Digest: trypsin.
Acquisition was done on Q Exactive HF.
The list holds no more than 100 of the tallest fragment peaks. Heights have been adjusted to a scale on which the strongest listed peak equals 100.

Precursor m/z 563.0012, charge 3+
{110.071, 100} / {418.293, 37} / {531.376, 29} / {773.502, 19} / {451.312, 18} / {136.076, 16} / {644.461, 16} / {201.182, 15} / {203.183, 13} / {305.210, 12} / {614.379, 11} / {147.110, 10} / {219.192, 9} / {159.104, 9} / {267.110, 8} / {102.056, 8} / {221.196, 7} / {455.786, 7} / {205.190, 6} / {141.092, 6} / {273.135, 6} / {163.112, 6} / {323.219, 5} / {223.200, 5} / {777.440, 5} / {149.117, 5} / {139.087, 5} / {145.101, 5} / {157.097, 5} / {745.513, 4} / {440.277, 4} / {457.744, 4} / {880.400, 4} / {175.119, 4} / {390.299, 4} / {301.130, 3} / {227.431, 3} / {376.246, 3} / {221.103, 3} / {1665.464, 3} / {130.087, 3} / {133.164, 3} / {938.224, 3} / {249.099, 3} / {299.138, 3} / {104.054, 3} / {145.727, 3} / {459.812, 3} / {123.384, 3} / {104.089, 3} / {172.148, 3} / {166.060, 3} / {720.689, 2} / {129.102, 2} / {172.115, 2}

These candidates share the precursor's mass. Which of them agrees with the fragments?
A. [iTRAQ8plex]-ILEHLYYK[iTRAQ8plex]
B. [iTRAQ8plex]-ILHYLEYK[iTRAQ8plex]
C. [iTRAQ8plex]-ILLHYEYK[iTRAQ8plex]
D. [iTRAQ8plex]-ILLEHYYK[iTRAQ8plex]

D. Matching b and y ions: 6 for A, 4 for B, 5 for C and 8 for D.

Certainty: 99%
Peak labels: Imm-E at 102.056, Imm-H at 110.071, Imm-Y at 136.076, internal-HY-CO at 273.135, internal-HY at 301.130, intact tag at 305.210, a1 at 390.299, b1 at 418.293, y1 at 451.312, b5++ at 455.786, b2 at 531.376, y2 at 614.379, b3 at 644.461, b4 at 773.502, y3 at 777.440